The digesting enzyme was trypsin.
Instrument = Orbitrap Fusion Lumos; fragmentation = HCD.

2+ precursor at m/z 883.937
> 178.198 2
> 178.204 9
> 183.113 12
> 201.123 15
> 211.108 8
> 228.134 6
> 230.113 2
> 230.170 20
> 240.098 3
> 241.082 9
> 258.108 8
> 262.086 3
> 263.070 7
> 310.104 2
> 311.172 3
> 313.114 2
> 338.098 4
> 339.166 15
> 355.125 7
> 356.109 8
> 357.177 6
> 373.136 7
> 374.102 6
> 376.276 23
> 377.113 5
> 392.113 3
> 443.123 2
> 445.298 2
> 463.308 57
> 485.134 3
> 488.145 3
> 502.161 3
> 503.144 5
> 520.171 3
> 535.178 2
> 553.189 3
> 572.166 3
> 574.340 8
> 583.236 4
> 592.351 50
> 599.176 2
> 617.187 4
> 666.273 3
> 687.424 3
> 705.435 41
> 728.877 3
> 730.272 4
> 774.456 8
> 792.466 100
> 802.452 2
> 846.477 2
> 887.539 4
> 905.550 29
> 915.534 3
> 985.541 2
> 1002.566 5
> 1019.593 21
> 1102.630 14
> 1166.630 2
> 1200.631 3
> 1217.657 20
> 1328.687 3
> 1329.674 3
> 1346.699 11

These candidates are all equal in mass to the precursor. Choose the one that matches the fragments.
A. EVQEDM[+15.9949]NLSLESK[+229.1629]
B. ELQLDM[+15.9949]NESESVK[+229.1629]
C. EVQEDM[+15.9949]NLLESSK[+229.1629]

It is A, EVQEDM[+15.9949]NLSLESK[+229.1629].

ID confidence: high
Labelled peaks: a2 (201.123), b2-H2O (211.108), internal VQ (228.134), internal QE-CO (230.113), tag ion (230.170), internal QE-H2O (240.098), internal QE (258.108), internal M[+15.9949]N (262.086), internal DM[+15.9949] (263.070), b3-H2O (339.166), internal QED-H2O (355.125), b3 (357.177), internal QED (373.136), internal EDM[+15.9949]-H2O (374.102), y1 (376.276), internal DM[+15.9949]N (377.113), internal EDM[+15.9949] (392.113), y2-H2O (445.298), y2 (463.308), internal QEDM[+15.9949] (520.171), y3-H2O (574.340), b5-H2O (583.236), y3 (592.351), y4-H2O (687.424), y4 (705.435), b6-H2O (730.272), y5-H2O (774.456), y5 (792.466), y6-H2O (887.539), y6 (905.550), y7-NH3 (1002.566), y7 (1019.593), y8-CH4SO (1102.630), y8 (1166.630), y9-CH4SO (1217.657), y10-CH4SO (1346.699)